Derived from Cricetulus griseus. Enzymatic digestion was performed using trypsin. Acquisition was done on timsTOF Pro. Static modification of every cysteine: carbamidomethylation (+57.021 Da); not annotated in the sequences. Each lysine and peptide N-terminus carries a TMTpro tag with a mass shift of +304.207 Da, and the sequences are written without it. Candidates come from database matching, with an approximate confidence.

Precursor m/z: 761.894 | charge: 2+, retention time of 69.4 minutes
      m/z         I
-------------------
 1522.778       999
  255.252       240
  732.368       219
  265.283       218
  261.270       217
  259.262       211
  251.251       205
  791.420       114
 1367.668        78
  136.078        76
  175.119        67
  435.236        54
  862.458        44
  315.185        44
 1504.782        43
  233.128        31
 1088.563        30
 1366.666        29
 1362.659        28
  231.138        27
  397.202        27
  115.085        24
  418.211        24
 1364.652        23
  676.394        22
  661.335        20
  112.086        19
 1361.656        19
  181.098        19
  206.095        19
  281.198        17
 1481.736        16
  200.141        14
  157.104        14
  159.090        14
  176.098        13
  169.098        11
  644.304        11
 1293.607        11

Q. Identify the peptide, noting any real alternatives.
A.
1. GSNLDAPEPYR: 0.99

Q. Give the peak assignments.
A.
- 112.086: imm R-NH3
- 136.078: imm Y
- 175.119: y1
- 418.211: y3-NH3
- 435.236: y3
- 644.304: y5-NH3
- 661.335: y5
- 676.394: b4
- 732.368: y6
- 791.420: b5
- 862.458: b6
- 1088.563: b8
- 1522.778: precursor

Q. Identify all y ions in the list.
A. y1, y3, y5 and y6.

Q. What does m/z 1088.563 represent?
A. Peak m/z 1088.563 -> b8: the first 8 residues (GSNLDAPE), charge 1+.

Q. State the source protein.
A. DNA (cytosine-5)-methyltransferase 1 (H671_4g12469, A0A061I9I5), residues 1390 to 1400; number of other genes with the same peptide: 3.

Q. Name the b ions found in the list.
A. b4, b5, b6 and b8.